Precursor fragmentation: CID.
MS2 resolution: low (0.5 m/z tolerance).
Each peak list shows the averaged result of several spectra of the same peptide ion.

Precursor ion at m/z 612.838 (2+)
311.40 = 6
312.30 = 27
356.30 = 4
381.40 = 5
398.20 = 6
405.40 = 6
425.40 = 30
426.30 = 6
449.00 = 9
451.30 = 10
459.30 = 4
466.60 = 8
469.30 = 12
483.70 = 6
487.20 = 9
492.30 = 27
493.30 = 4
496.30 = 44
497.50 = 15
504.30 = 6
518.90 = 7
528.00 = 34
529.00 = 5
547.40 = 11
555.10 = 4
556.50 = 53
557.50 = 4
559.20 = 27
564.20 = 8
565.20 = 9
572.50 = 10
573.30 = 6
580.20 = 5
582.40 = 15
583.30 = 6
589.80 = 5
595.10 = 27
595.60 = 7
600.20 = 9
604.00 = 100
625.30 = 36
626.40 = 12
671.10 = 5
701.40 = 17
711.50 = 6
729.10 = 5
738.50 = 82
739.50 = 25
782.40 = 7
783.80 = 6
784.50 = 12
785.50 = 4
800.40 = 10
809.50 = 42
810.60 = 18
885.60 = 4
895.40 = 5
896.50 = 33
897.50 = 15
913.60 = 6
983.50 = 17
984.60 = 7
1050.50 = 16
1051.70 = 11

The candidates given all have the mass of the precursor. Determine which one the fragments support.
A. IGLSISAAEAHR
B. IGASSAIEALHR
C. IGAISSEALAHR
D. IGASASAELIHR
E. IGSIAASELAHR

Which one? B, IGASSAIEALHR. b and y ions matched: 6 for A, 19 for B, 11 for C, 13 for D and 11 for E.

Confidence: 99%
Interpreted peaks: 604.00 (prec-18^2+) | 738.50 (y6) | 556.50 (y11^2+) | 496.30 (y4) | 809.50 (y7) | 625.30 (y5) | 528.00 (y10^2+) | 896.50 (y8) | 425.40 (y3) | 312.30 (y2) | 492.30 (y9^2+) | 739.50 (y6 iso1) | 810.60 (y7 iso1) | 701.40 (a8) | 983.50 (y9) | 1050.50 (b11) | 582.40 (b7-18) | 897.50 (y8 iso1) | 469.30 (b6-18) | 626.40 (y5 iso1) | 1051.70 (b11 iso1) | 547.40 (y11-18^2+) | 800.40 (b9) | 449.00 (y8^2+) | 600.20 (b7) | 487.20 (b6) | 984.60 (y9 iso1) | 782.40 (b9-18) | 583.30 (b7-18 iso1) | 913.60 (b10) | 711.50 (b8-18) | 405.40 (y7^2+) | 426.30 (y3 iso1) | 398.20 (b5-18) | 895.40 (b10-18) | 459.30 (a6) | 885.60 (a10)